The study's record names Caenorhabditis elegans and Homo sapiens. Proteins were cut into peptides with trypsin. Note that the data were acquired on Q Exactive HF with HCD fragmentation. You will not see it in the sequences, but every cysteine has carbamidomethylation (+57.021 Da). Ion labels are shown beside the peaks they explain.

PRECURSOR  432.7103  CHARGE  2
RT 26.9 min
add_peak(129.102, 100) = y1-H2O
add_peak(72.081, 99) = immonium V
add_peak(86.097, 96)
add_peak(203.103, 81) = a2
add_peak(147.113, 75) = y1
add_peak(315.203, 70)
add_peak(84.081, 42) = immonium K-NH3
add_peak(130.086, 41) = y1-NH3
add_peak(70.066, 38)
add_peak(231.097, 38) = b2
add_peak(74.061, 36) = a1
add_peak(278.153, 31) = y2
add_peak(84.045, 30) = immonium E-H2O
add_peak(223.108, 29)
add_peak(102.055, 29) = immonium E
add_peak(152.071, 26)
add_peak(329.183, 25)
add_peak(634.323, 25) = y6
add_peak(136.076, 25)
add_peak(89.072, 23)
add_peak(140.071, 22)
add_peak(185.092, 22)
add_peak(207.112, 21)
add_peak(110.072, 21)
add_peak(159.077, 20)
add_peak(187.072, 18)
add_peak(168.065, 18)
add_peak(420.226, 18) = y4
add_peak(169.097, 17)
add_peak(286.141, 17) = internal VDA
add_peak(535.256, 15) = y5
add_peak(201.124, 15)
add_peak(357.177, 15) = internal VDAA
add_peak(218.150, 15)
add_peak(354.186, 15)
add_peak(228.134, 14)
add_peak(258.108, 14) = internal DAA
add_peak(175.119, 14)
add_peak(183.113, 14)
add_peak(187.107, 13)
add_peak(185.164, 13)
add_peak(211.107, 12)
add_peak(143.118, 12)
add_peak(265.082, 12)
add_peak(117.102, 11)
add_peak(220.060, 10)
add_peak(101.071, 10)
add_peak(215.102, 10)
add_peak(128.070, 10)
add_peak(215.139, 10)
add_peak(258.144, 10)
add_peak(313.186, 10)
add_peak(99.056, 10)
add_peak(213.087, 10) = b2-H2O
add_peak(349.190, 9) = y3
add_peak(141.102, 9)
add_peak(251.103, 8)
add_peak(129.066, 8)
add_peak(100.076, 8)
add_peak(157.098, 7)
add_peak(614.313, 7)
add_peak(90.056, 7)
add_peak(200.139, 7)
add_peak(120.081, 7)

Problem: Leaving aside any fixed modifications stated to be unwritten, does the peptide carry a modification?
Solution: None.

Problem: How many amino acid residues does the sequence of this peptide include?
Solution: 8 residues.

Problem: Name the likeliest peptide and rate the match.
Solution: TEVDAAMK
Assignment confidence: 99%

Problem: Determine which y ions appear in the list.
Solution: y1, y2, y3, y4, y5 and y6.

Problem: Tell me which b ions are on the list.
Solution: b2.